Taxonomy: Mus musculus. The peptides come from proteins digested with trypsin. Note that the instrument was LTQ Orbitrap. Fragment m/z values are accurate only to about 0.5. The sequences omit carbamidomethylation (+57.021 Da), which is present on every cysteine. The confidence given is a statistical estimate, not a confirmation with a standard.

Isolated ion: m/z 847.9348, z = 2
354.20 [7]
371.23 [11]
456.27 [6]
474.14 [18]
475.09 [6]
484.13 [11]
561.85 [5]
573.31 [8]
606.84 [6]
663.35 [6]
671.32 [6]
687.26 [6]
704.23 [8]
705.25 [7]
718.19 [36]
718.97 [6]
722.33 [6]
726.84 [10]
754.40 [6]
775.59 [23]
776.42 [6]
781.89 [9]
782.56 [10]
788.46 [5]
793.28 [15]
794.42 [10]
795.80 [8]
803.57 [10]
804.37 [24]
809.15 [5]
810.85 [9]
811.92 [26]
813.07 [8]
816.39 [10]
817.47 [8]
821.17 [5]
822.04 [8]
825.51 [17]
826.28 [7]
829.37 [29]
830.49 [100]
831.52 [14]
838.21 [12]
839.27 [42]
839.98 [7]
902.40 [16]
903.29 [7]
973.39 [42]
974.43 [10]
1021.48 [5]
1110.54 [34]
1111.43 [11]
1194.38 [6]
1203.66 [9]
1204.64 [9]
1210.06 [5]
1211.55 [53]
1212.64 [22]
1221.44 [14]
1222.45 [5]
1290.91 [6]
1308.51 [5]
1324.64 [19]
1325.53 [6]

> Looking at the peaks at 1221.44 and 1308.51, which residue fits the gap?
The distance between the peaks is 87.07, which fits the residue mass of serine (S), 87.03.

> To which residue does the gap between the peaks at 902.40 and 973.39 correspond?
They sit 70.99 apart, and that matches alanine (A) (residue mass 71.04).

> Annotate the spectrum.
474.14 = y4, 573.31 = y5, 788.46 = y7, 902.40 = y8, 973.39 = y9, 1110.54 = y10, 1211.55 = y11, 1324.64 = y12, 726.84 = y13^2, 371.23 = b3, 484.13 = b4, 722.33 = b6, 793.28 = b7, 1021.48 = b9, 1221.44 = b11, 1308.51 = b12, 781.89 = y14-18^2, 354.20 = b3-17, 704.23 = b6-18, 839.27 = prec-18^2, 475.09 = y4 isotope, 794.42 = b7 isotope, 903.29 = y8 isotope, 974.43 = y9 isotope, 1111.43 = y10 isotope, 1212.64 = y11 isotope, 1222.45 = b11 isotope, 1325.53 = y12 isotope

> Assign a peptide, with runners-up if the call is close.
NQQITHANNTVSSFK(+6.02) - very high, 99%

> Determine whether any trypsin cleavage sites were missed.
Zero missed sites.

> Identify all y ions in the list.
y4, y5, y7, y8, y9, y10, y11, y12 and y13.